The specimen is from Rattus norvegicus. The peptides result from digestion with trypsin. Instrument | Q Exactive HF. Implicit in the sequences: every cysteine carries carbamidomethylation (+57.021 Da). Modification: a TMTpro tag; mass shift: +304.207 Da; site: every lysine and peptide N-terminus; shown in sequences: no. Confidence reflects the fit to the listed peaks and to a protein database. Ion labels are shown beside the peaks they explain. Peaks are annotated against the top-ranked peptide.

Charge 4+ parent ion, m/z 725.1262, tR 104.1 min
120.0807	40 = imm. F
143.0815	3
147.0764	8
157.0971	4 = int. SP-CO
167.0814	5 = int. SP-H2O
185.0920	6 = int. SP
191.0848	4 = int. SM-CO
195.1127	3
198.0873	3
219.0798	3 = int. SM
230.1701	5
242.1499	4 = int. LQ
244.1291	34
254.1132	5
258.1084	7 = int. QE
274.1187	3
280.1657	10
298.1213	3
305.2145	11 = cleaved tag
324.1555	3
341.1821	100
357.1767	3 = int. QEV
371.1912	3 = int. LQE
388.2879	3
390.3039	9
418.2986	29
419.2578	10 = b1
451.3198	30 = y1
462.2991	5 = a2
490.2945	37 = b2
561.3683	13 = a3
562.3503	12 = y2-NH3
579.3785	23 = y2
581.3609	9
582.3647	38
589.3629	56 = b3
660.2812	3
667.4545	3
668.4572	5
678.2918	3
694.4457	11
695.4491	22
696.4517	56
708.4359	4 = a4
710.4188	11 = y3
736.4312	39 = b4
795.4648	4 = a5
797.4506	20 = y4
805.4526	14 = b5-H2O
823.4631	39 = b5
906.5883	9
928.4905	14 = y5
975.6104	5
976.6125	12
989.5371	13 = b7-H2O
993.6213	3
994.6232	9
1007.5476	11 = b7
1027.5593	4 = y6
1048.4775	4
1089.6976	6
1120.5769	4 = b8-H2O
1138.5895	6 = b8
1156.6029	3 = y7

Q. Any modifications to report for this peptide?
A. No, none to report.

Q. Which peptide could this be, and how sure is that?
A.
  NAVFSPSMFGSALQEVMSMQK (confidence 99%)

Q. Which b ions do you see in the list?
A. b1, b2, b3, b4, b5, b7 and b8.

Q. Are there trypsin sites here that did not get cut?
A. Count: 0.